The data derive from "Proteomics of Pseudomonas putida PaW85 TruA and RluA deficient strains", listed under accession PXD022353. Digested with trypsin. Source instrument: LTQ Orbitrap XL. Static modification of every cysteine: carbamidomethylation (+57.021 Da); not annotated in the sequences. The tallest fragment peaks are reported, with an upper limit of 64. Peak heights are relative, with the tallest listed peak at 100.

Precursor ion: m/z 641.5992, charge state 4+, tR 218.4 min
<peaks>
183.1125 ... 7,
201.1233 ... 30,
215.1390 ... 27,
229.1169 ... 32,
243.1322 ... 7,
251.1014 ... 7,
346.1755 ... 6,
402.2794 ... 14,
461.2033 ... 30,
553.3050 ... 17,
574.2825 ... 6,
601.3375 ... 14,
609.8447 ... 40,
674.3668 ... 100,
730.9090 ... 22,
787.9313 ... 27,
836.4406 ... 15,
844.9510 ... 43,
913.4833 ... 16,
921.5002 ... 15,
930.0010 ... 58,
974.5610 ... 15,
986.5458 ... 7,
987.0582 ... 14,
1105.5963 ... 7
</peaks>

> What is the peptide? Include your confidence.
LDYSILGLNNLELMSDKLEVRK - 0.99

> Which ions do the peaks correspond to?
- y3, 402.2794
- y8, 974.5610
- y9, 1105.5963
- y9++, 553.3050
- y10++, 609.8447
- y11++, 674.3668
- y12++, 730.9090
- y13++, 787.9313
- y14++, 844.9510
- y15+++, 601.3375
- y16++, 930.0010
- y17++, 986.5458
- b2, 229.1169
- y14-NH3++, 836.4406
- y16-NH3++, 921.5002
- b4-H2O, 461.2033
- b5-H2O, 574.2825
- a2, 201.1233
- internal LE-CO, 215.1390
- internal LE, 243.1322
- internal YS, 251.1014